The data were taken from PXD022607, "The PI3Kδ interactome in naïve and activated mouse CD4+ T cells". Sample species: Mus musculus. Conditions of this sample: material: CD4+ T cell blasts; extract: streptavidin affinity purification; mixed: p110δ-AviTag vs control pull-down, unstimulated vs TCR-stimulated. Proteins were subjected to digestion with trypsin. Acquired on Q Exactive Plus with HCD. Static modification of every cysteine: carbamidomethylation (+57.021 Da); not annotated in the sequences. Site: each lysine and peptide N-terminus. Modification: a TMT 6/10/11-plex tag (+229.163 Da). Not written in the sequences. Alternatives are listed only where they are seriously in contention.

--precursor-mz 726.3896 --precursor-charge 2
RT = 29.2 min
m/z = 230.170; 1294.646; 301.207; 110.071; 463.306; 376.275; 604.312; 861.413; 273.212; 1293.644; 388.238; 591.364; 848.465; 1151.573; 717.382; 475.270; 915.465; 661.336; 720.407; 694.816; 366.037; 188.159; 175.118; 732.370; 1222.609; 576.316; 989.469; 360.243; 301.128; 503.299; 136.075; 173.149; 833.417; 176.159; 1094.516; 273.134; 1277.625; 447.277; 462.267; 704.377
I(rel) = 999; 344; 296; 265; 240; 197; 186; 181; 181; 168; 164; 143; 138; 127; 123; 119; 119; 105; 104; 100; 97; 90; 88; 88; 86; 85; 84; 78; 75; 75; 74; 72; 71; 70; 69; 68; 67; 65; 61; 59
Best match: ASSEGAEQSK 0.99
Elemental formula: C54[13C]8H104N14[15N]2O23; Mass error: -1.6 ppm; Explained intensity: 66%; Protein's organism: Mus musculus; Measured neutral mass: 1450.765 Da
Ions assigned: intact tag (230.170), a1 (273.212), b1 (301.207), a2 (360.243), y1 (376.275), b2 (388.238), a3 (447.277), y2 (463.306), b3 (475.270), a4 (576.316), y3 (591.364), b4 (604.312), b5 (661.336), a6 (704.377), precursor-H2O^2+ (717.382), y4 (720.407), b6 (732.370), a7 (833.417), y6 (848.465), b7 (861.413), b8 (989.469), y9 (1151.573)